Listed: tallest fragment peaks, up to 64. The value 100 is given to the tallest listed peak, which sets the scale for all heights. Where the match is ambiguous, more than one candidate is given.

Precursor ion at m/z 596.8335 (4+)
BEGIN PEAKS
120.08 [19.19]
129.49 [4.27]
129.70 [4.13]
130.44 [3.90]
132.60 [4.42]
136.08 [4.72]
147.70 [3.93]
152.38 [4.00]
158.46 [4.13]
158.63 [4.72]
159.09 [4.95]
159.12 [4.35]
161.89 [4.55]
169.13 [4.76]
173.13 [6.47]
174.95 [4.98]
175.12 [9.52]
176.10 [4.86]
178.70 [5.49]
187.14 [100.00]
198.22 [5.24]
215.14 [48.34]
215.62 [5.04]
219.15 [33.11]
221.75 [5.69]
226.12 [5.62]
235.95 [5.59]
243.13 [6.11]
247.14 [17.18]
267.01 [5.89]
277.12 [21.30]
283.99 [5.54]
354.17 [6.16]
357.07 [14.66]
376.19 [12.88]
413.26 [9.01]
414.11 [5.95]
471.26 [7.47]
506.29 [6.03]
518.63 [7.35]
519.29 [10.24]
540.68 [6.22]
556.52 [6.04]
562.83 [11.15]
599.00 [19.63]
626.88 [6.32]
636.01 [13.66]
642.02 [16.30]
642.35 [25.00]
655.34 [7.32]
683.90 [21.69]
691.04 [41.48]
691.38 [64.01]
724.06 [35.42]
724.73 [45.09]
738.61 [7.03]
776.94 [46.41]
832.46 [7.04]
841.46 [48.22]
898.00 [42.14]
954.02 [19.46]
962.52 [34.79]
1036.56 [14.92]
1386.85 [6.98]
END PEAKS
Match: TLVFELEWNKLADRVVPQAR - confident, 99%
Theoretical neutral mass: 2383.3012 Da; Precursor error: +1.5 ppm; Backbone bonds with an ion: 13 of 19; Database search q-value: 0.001; Source protein: Phenylalanine--tRNA ligase beta subunit (pheT, Q8XE32); Neutral mass: 2383.305 Da; Order taken from the database: T1-L2, A12-D13, R14-V16, P17-A19
What each peak is: y1 (175.12); y4 (471.26); y7++ (413.26); y9++ (506.29); y10++ (562.83); y11++ (626.88); y12++ (683.90); y13++ (776.94); y14++ (841.46); y15++ (898.00); y15+++ (599.00); y16++ (962.52); y16+++ (642.02); y17+++ (691.04); y18+++ (724.06); b2 (215.14); a2 (187.14); internal VF-CO (219.15); internal PQ (226.12); internal EL (243.13); internal VF (247.14); internal FE (277.12); internal VFE (376.19); imm F (120.08); imm W (159.09); y16+++ 13C (642.35); y17+++ 13C (691.38)

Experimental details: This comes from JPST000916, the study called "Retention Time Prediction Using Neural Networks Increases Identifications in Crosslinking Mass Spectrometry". Organism(s): Escherichia coli. Experimental condition: material: Fanconi anaemia monoubiquitin ligase complex; extract: SCX fractionation; fraction: SCX 17. Proteolysis was carried out with trypsin. The spectra were recorded on Q Exactive.